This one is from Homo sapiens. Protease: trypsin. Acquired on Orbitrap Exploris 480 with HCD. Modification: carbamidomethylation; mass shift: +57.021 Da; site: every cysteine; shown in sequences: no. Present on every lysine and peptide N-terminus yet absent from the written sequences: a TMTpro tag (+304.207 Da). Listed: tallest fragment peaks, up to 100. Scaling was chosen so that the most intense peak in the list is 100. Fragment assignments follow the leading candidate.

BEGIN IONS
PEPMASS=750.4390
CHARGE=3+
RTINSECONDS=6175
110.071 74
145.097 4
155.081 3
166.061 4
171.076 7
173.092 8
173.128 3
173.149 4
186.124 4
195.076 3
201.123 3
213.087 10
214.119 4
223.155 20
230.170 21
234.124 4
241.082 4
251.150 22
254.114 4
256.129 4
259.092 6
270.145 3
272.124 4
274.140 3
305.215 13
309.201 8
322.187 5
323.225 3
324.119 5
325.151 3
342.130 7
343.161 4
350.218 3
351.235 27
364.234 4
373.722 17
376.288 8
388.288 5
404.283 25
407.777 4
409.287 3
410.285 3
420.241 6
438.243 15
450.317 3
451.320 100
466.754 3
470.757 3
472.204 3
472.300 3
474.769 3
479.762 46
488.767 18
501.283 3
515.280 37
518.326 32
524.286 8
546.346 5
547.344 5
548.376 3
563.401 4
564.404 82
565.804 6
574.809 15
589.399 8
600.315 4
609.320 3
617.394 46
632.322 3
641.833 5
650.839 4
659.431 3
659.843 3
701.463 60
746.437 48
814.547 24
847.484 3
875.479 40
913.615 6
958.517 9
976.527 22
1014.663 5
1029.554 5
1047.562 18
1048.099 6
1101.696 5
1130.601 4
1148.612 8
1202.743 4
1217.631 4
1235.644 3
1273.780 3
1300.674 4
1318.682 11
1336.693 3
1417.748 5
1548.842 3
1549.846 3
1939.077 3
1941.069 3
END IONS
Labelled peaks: immonium H (110.071), int TA-CO (145.097), int TA-H2O (155.081), int TA (173.092), int TV-CO (173.128), int NV-CO (186.124), int TV (201.123), int NV (214.119), int LH-CO (223.155), int EE-H2O (241.082), int LH (251.150), int TAT-H2O (256.129), int EE (259.092), int TAT (274.140), intact tag (305.215), int NVE-H2O (325.151), int NVE (343.161), int VLH (350.218), y_3++ (351.235), int LHI (364.234), a_1+ (376.288), b_1+ (404.283), y_4++ (407.777), y_1+ (451.320), int NVEE (472.204), b_2+ (518.326), y_2+ (564.404), a_3+ (589.399), b_3+ (617.394), y_3+ (701.463), b_4+ (746.437), y_4+ (814.547), a_5+ (847.484), b_5+ (875.479), y_5+ (913.615), b_6-H2O+ (958.517), b_6+ (976.527), y_6+ (1014.663), b_7-H2O+ (1029.554), b_7+ (1047.562), y_7+ (1101.696), b_8-H2O+ (1130.601), b_8+ (1148.612), y_8+ (1202.743), b_9-H2O+ (1217.631), b_9+ (1235.644), y_9+ (1273.780), b_10-H2O+ (1318.682), b_10+ (1336.693), b_11-H2O+ (1417.748), b_12+ (1548.842), b_12+ isotope (1549.846)
Best candidate: VNVEETATSTVLHIK - almost certain
Calculated monoisotopic mass: 2248.2924 Da | Precursor mass error: +1.2 ppm | Explained intensity: 70% | Bond coverage: 14 of 14 | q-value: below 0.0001 | Protein's organism: Homo sapiens